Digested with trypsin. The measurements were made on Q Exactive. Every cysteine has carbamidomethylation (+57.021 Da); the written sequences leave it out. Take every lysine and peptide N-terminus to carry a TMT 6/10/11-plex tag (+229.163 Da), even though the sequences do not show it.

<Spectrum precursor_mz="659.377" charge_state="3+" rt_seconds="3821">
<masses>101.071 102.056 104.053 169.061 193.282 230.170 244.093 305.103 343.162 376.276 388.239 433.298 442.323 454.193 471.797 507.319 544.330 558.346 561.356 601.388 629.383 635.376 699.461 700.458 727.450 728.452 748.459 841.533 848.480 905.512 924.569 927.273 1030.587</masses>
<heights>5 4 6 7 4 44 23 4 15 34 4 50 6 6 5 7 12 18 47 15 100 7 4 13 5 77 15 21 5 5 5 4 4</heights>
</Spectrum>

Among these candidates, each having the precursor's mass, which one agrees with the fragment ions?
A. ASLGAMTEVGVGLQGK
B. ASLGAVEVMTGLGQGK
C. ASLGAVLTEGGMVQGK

Candidate C, ASLGAVLTEGGMVQGK. Matched b and y ions per candidate: 6 for A, 7 for B and 10 for C.

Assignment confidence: 0.99
Explained peaks:
* 376.276 = y1
* 433.298 = y2
* 561.356 = y3
* 848.480 = y6
* 905.512 = y7
* 388.239 = b2
* 558.346 = b4
* 629.383 = b5
* 728.452 = b6
* 841.533 = b7
* 544.330 = y3-NH3
* 924.569 = b8-H2O
* 601.388 = a5
* 700.458 = a6
* 244.093 = internal-EGG
* 101.071 = imm Q
* 102.056 = imm E
* 104.053 = imm M
* 230.170 = cleaved tag